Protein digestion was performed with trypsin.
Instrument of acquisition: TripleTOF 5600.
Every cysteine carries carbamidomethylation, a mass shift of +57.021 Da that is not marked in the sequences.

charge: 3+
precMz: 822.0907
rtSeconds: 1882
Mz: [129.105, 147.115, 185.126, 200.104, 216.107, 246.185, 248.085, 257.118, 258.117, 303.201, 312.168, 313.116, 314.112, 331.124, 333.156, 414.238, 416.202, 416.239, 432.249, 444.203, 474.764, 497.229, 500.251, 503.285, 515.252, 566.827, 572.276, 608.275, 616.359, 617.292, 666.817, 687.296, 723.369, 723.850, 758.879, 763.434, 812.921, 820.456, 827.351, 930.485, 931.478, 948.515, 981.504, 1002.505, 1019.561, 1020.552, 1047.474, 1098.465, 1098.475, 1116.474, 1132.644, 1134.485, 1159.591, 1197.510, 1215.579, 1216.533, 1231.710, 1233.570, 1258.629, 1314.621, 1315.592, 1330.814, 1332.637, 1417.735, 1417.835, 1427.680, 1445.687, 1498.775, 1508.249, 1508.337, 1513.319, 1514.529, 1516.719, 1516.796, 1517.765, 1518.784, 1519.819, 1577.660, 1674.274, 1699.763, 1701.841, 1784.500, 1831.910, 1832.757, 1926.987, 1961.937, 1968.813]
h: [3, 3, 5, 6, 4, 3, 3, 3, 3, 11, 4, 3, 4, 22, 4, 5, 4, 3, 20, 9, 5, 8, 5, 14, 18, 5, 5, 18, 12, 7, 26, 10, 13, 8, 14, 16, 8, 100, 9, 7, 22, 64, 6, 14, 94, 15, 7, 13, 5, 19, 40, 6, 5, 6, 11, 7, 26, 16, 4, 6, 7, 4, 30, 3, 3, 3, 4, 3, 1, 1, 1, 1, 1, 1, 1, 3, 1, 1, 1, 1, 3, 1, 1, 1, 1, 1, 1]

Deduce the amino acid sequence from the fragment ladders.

Since the precursor at m/z 822.0907 has charge 3+, its neutral mass is 2463.250 Da.

y ions in order from the C-terminus, measured from water plus a proton (19.018):
y1 147.115: +128.097 = K
y2 246.185: +99.070 = V
y3 303.201: +57.016 = G
y4 432.249: +129.048 = E
y5 503.285: +71.036 = A
y6 616.359: +113.074 = L/I
y7 763.434: +147.075 = F
y8 820.456: +57.022 = G
y9 948.515: +128.059 = Q
y10 1019.561: +71.046 = A
y11 1132.644: +113.083 = L/I
y12 1231.710: +99.066 = V
Spacing between the final y ion and MH+: 1232.55 = a gap (residues unknown)

From a start of one proton (1.007), the b ions read from the N-terminal end:
b(n) 331.124: +330.117 = a gap (residues unknown)
b(n) 444.203: +113.079 = L/I
b(n) 515.252: +71.049 = A
b(n) 572.276: +57.024 = G
b(n) 687.296: +115.020 = D
b(n) 1047.474: +360.178 = a gap (residues unknown)
b(n) 1233.570: +186.096 = a mass that would fit W, or S + V
b(n) 1332.637: +99.067 = V
b(n) 1701.841: +369.204 = a gap (residues unknown)

Result: [330.117]LAGD[360.178][186.096]VLAQGFLAEGVK, incomplete where a mass is shown. Any L could be I.

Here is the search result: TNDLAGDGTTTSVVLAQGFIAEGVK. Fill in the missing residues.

The gap of 330.117 is TND, calculated 330.118.
The gap of 360.178 is GTTT, calculated 360.164.
The gap of 186.096 is SV, calculated 186.100.
Total: 2463.249 Da calculated, 2463.250 Da from the precursor.

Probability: 99%
Ions assigned:
147.115 → y1
200.104 → int AQ
246.185 → y2
303.201 → y3
313.116 → b3-H2O
331.124 → b3
333.156 → int QGF
414.238 → y4-H2O
432.249 → y4
444.203 → b4
474.764 → y9^2
497.229 → b5-H2O
503.285 → y5
515.252 → b5
566.827 → y11^2
572.276 → b6
616.359 → y6
687.296 → b7
763.434 → y7
820.456 → y8
827.351 → b9-H2O
931.478 → y9-NH3
948.515 → y9
1002.505 → y21-NH3^2
1019.561 → y10
1047.474 → b11
1116.474 → b12-H2O
1132.644 → y11
1134.485 → b12
1215.579 → b13-H2O
1216.533 → b13-NH3
1231.710 → y12
1233.570 → b13
1314.621 → b14-H2O
1315.592 → b14-NH3
1332.637 → b14
1417.835 → y14
1427.680 → b15-H2O
1445.687 → b15
1498.775 → b16-H2O
1516.719 → b16
1701.841 → b18
1831.910 → b19-NH3